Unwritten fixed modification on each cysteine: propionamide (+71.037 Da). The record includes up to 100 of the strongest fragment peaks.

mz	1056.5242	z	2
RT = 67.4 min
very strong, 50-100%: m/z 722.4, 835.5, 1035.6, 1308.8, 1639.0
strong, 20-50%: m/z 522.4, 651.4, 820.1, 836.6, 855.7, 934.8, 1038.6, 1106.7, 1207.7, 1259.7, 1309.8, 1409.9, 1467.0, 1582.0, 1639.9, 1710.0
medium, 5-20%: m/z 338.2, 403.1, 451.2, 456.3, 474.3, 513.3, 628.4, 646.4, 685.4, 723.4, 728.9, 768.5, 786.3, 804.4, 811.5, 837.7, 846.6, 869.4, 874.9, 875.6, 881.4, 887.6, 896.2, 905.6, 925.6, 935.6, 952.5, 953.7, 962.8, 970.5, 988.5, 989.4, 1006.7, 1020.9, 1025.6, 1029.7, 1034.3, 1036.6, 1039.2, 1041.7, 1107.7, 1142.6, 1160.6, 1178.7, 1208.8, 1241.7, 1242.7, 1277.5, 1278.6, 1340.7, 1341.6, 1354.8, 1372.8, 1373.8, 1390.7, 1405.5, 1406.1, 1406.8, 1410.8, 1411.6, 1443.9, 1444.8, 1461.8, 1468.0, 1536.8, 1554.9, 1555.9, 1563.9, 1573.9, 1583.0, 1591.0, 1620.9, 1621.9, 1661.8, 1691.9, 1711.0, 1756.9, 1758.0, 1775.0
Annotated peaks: {"338.2": "y2 +YR", "451.2": "y3 +I", "522.4": "y4 +A", "651.4": "y5 +E", "722.4": "y6 +A", "835.5": "y7 +L", "934.8": "y8 +V", "1035.6": "y9 +T", "1106.7": "y10 +A", "1207.7": "y11 +T", "1308.8": "y12 +T", "1409.9": "y13 +T", "1467.0": "y14 +G", "1582.0": "y15 +D", "1639.0": "y16 +G", "820.1": "y16^2", "1710.0": "y17 +A", "855.7": "y17^2", "403.1": "b4", "474.3": "b5 +A", "646.4": "b7 +GD", "804.4": "b9 +GT", "1178.7": "b13", "1390.7": "b15 +VL", "1461.8": "b16 +A", "1661.8": "b18 +EA", "1775.0": "b19 +I", "1563.9": "y15-H2O", "1620.9": "y16-H2O", "1691.9": "y17-H2O", "896.2": "y18-H2O^2", "456.3": "b5-H2O", "513.3": "b6-H2O", "628.4": "b7-H2O", "685.4": "b8-H2O", "786.3": "b9-H2O", "988.5": "b11-H2O", "1160.6": "b13-H2O", "1259.7": "b14-H2O", "1372.8": "b15-H2O", "1756.9": "b19-H2O", "723.4": "y6 13C", "836.6": "y7 13C", "935.6": "y8 13C", "1036.6": "y9 13C", "1107.7": "y10 13C", "1208.8": "y11 13C", "1309.8": "y12 13C", "1373.8": "b15-H2O 13C", "1410.8": "y13 13C", "1468.0": "y14 13C", "1583.0": "y15 13C", "1639.9": "y16 13C", "1711.0": "y17 13C", "1758.0": "b19-H2O 13C"}
Interpretation: TSDVAGDGTTTATVLAEAIYR (firm)
Formula: C89H146N24O35; Precursor error: -2.1 ppm; Matched intensity: 74%; Bond coverage: 16 of 20; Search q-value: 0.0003; Measured neutral mass: 2111.034 Da

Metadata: The sample: run type: fraction series; organism: Methanosaeta and Candidatus Velamenicoccus archaeovorus (enrichment culture); material: cells; medium: methanogenic medium with limonene as carbon source; extract: 10 000 S pellet (10kS cells); fraction: gel slice 10. Proteins were proteolysed with trypsin. Run on LTQ Orbitrap Velos, fragmented with CID. Fragment tolerance: 0.5 m/z.